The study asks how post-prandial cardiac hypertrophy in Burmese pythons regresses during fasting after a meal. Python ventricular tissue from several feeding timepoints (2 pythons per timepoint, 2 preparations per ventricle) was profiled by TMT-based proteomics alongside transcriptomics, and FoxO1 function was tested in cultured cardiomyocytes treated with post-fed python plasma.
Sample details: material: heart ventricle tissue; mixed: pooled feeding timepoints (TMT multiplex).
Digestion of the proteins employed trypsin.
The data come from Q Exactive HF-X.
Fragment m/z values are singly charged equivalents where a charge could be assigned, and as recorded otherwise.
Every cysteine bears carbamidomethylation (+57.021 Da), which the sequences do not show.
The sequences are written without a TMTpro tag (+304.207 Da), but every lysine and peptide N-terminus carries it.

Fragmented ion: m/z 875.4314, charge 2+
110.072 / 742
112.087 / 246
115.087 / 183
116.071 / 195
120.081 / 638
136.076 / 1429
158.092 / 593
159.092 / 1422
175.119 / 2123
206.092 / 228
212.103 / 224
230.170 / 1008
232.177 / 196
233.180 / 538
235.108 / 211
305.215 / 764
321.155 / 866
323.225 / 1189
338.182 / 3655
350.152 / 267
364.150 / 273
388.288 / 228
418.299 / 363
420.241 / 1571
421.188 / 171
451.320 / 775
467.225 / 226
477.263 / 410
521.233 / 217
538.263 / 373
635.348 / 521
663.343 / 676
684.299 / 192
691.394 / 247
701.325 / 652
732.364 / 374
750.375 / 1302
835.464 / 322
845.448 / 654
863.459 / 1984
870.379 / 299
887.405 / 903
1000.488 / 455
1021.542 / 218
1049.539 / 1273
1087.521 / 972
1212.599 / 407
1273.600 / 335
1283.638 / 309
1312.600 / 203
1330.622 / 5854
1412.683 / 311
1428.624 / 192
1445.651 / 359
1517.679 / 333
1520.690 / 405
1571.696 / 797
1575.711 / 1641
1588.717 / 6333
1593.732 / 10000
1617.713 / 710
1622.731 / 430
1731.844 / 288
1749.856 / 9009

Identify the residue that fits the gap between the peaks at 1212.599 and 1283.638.
A difference of 71.039 is observed; it matches alanine (A), residue mass 71.037.

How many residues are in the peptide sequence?
A total of 11 residues.

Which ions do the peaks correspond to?
| m/z | ion |
|---|---|
| 112.087 | imm. R-NH3 |
| 136.076 | imm. Y |
| 158.092 | y1-NH3 |
| 159.092 | imm. W |
| 175.119 | y1 |
| 235.108 | int(YA) |
| 305.215 | cleaved tag |
| 321.155 | y2-NH3 |
| 338.182 | y2 |
| 350.152 | int(WY) |
| 364.150 | int(YAE) |
| 420.241 | b1 |
| 421.188 | int(WYA) |
| 467.225 | y3 |
| 477.263 | b2 |
| 521.233 | y4-NH3 |
| 538.263 | y4 |
| 635.348 | a3 |
| 663.343 | b3 |
| 684.299 | y5-NH3 |
| 701.325 | y5 |
| 732.364 | b4-H2O |
| 750.375 | b4 |
| 835.464 | a5 |
| 845.448 | b5-H2O |
| 863.459 | b5 |
| 870.379 | y6-NH3 |
| 887.405 | y6 |
| 1000.488 | y7 |
| 1021.542 | a6 |
| 1049.539 | b6 |
| 1087.521 | y8 |
| 1212.599 | b7 |
| 1273.600 | y9 |
| 1283.638 | b8 |
| 1312.600 | y10-H2O |
| 1330.622 | y10 |
| 1412.683 | b9 |
| 1749.856 | prec |

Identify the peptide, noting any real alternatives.
DGWSIWYAEYR
P(correct): 99%
Lower-ranked matches: none